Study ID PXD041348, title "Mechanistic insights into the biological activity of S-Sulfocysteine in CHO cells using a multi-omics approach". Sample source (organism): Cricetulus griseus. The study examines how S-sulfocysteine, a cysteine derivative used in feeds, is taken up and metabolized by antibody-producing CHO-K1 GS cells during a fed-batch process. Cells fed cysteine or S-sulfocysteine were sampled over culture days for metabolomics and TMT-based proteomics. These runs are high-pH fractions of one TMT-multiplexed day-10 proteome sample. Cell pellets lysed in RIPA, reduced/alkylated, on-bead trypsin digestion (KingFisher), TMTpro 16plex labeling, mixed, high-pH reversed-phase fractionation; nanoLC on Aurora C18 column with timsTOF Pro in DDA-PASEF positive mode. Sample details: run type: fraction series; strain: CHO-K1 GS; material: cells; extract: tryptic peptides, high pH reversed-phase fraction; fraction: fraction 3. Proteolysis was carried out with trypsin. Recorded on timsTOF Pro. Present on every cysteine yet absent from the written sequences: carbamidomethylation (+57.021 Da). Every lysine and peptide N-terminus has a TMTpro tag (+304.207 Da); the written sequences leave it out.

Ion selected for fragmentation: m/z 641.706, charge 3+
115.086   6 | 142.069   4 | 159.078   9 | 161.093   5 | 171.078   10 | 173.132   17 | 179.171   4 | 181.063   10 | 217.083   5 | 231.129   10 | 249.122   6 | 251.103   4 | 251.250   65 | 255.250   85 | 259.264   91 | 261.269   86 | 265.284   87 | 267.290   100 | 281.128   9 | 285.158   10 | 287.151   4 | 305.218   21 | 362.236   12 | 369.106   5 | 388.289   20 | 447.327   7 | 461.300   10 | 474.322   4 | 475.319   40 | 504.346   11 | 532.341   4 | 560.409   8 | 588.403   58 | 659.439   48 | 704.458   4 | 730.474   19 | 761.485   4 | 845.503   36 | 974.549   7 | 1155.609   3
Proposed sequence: GILAADESTGS[-18.0106]IAK
P(correct): 55%
Other candidates: GILAADEST[-18.0106]GSIAK (15%); GILAADES[-18.0106]TGSIAK (10%)
Positional isomers that this scan does not fully resolve.
Measured neutral mass: 1922.096 Da
Annotation (best match): 362.236 -> b1; 447.327 -> a2; 475.319 -> b2; 504.346 -> y2-H2O; 560.409 -> a3; 588.403 -> b3; 659.439 -> b4; 704.458 -> y4; 730.474 -> b5; 761.485 -> y5; 845.503 -> b6; 974.549 -> b7